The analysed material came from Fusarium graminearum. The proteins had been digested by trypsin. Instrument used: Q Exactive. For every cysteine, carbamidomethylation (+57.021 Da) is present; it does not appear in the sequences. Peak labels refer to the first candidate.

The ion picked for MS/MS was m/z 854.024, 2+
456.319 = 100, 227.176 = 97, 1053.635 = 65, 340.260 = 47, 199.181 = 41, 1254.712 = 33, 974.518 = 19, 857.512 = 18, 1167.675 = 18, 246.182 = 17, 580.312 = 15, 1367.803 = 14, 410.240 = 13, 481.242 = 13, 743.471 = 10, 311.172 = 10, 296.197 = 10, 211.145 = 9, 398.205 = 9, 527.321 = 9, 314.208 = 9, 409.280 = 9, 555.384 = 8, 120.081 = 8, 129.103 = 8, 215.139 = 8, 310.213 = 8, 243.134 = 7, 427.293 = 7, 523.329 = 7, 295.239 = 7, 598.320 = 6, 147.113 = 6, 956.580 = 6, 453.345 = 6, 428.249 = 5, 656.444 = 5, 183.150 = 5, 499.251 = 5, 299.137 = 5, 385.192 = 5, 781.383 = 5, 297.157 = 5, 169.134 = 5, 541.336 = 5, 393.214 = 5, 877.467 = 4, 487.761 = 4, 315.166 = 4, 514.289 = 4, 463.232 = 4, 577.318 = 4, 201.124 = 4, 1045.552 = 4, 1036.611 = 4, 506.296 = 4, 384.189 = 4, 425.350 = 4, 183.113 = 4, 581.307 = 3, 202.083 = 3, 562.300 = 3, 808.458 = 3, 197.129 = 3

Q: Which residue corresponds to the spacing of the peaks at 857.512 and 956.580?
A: The separation is 99.068, consistent with valine (V) at residue mass 99.068.

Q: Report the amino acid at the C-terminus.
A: K, that is, lysine.

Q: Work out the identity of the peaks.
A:
* 147.11 = y(1)
* 246.18 = y(2)
* 456.32 = y(4)
* 555.38 = y(5)
* 743.47 = y(7)
* 857.51 = y(8)
* 956.58 = y(9)
* 1053.64 = y(10)
* 527.32 = y(10)(2+)
* 1167.68 = y(11)
* 1254.71 = y(12)
* 1367.80 = y(13)
* 227.18 = b(2)
* 340.26 = b(3)
* 453.35 = b(4)
* 129.10 = y(1)-H2O
* 1036.61 = y(10)-NH3
* 199.18 = a(2)
* 425.35 = a(4)
* 169.13 = int. PV-CO
* 183.11 = int. IS-H2O
* 183.15 = int. PI-CO
* 197.13 = int. PV
* 201.12 = int. IS
* 202.08 = int. SN
* 211.15 = int. PI
* 296.20 = int. IIS-H2O
* 297.16 = int. ISN-H2O
* 299.14 = int. SNP
* 310.21 = int. VPI
* 311.17 = int. NPV
* 314.21 = int. IIS
* 315.17 = int. ISN
* 398.21 = int. SNPV
* 409.28 = int. VPIV
* 427.29 = int. LIIS
* 428.25 = int. IISN
* 499.25 = int. PVNST
* 598.32 = int. PVNSTV

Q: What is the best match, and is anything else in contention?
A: LLIISNPVNSTVPIVK (99%)

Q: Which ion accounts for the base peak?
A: m/z: 456.319 | Ion: y(4) | Description: the last 4 residues (PIVK), charge 1+

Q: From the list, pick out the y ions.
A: y1, y2, y4, y5, y7, y8, y9, y10, y11, y12 and y13.